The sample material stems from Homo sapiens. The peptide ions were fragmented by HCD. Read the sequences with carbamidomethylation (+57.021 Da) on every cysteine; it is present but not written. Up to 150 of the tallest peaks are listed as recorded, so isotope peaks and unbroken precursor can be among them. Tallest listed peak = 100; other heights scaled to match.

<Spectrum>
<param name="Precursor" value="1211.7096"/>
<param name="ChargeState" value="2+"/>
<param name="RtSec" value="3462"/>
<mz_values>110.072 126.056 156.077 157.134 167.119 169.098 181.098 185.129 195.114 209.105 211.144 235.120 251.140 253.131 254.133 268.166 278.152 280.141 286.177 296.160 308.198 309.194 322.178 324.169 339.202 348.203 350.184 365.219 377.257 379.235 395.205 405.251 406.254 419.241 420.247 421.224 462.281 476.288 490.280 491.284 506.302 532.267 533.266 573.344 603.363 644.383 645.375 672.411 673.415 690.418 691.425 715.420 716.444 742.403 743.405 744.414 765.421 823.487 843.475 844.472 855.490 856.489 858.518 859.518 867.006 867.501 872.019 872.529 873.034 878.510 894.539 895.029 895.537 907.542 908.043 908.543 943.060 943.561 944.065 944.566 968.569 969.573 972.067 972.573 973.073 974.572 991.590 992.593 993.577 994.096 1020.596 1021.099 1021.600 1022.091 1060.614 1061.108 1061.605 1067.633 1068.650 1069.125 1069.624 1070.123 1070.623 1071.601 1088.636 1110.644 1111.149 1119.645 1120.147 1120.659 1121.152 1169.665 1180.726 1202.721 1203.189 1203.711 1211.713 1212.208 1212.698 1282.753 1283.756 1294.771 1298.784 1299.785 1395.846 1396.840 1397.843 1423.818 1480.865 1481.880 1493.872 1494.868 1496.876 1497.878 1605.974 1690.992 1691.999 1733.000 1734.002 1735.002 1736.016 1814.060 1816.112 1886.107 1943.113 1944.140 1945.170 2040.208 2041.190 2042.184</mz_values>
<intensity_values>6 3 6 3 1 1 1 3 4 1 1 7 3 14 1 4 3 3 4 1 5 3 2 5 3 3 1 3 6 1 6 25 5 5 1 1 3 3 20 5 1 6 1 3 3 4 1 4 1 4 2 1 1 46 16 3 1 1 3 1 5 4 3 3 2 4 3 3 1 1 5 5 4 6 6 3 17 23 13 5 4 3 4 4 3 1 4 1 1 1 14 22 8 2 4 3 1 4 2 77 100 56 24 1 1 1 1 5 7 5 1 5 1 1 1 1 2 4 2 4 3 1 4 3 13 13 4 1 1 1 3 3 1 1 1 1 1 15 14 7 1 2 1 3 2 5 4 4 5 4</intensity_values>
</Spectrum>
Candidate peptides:
* ALTPPPLPAAAQNLVLIPLHAAPH, probability 0.99
Chemical formula: C114H184N30O28 | Cleavages seen: 18 of 23 | Organism: Homo sapiens | Observed mass: 2421.405 Da | Order not fixed by the main ion series: A1-L2, P6-L7, P8-A9, A11-Q12, P18-L19
Explained peaks:
1069.624  y21^2 iso1
1069.125  y21^2
1070.123  y21^2 iso2
742.403  y7
405.251  int PPPL
1070.623  y21^2 iso3
1021.099  y20^2 iso1
490.280  int PLHAA
743.405  y7 iso1
1733.000  y17
253.131  y2
1020.596  y20^2
1734.002  y17 iso1
1021.600  y20^2 iso2
1120.147  y22^2 iso1
235.120  y2-18
1735.002  y17 iso2
532.267  y5
156.077  y1
110.072  imm. H
395.205  y4
308.198  int PPL
406.254  int PPPL iso1
855.490  y8
491.284  int PLHAA iso1
324.169  y3
419.241  int PLHA
1119.645  y22^2
268.166  b3-18
2040.208  y20
195.114  int PP
867.501  y17^2 iso1
968.569  y9
1060.614  y21-17^2
672.411  b7-18
690.418  b7
1067.633  y10
286.177  b3
856.489  y8 iso1
972.067  y19^2
1212.208  p^2 iso1
972.573  y19^2 iso1
1061.108  y21-17^2 iso1
859.518  b9 iso1
1493.872  y14
573.344  int PPPLPA
348.203  int PLH
858.518  b9
973.073  y19^2 iso2
280.141  int HAA
1494.868  y14 iso1
185.129  b2
969.573  y9 iso1
365.219  b4-18
157.134  a2
744.414  y7 iso2
278.152  int TPP-18
476.288  int PPLPA
1943.113  y19
1211.713  p^2
691.425  b7 iso1
867.006  y17^2
379.235  int PLPA
673.415  b7-18 iso1
296.160  int TPP
169.098  int PA
1294.771  y12
1110.644  b12-18
1736.016  y17 iso3
211.144  int PL
533.266  y5 iso1
167.119  b2-18
1180.726  y11
209.105  int HA
1061.605  y21-17^2 iso2
254.133  y2 iso1
1203.189  p-17^2
420.247  int PLHA iso1